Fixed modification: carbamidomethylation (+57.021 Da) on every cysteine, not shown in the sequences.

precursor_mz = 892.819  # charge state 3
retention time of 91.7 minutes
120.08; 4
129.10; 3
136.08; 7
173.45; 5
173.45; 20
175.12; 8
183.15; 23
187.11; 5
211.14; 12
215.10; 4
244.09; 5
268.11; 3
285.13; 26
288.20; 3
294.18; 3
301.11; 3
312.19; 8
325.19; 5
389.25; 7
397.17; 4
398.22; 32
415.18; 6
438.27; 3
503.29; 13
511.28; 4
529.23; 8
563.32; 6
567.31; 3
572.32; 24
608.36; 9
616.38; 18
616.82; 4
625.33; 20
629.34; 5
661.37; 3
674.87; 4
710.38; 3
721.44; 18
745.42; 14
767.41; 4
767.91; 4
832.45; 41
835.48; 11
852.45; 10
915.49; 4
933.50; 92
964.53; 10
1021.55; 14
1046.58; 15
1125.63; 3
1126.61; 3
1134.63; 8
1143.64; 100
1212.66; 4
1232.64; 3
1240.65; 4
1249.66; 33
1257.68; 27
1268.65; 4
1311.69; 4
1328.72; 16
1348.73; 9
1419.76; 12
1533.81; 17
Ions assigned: {"175.12": "y1", "288.20": "y2", "389.25": "y3", "503.29": "y4", "616.38": "y5", "745.42": "y6", "832.45": "y7", "933.50": "y8", "1046.58": "y9", "1143.64": "y10", "572.32": "y10^2", "1257.68": "y11", "629.34": "y11^2", "1328.72": "y12", "285.13": "b2", "398.22": "b3", "608.36": "b5", "721.44": "b6", "835.48": "b7", "964.53": "b8", "1021.55": "b9", "511.28": "b9^2", "1134.63": "b10", "1249.66": "b11", "625.33": "b11^2", "1348.73": "b12", "674.87": "b12^2", "1419.76": "b13", "710.38": "b13^2", "1533.81": "b14", "767.41": "b14^2", "915.49": "y8-18", "1125.63": "y10-18", "1126.61": "y10-17", "563.32": "y10-18^2", "1240.65": "y11-17", "1311.69": "y12-17", "1232.64": "b11-17", "616.82": "b11-17^2", "183.15": "internal-LP-28", "187.11": "internal-DV-28", "211.14": "internal-LP", "215.10": "internal-DV", "244.09": "internal-NE", "294.18": "internal-PIT-18", "301.11": "internal-NEG", "312.19": "internal-PIT", "325.19": "internal-NPI", "415.18": "internal-EGLD", "438.27": "internal-PLLN", "567.31": "internal-PLLNE", "120.08": "F immonium", "767.91": "b14^2 M+1"}
Proposed peptide: FHLPLLNEGLDVANPITSELNTLR
Conf.: 99%
Modified residues: none
Monoisotopic mass: 2675.4283 Da
Explained intensity: 91%
Bond coverage: 21 of 23
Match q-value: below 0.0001
Source protein: Phenylalanine--tRNA ligase beta subunit (pheT, A0AA86DXI8)
Protein's organism: Sulfurospirillum multivorans
Neutral mass: 2675.435 Da
Order not shown by the fragments: F1-H2, P4-L5

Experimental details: Organisms in this study: Sulfurospirillum multivorans and Sulfurospirillum cavolei NBRC 109482. Recorded for this sample: material: cells; extract: crude extract, short SDS gel cleanup. Digestion protease: trypsin. Spectra were acquired by HCD fragmentation; the instrument was Orbitrap Fusion.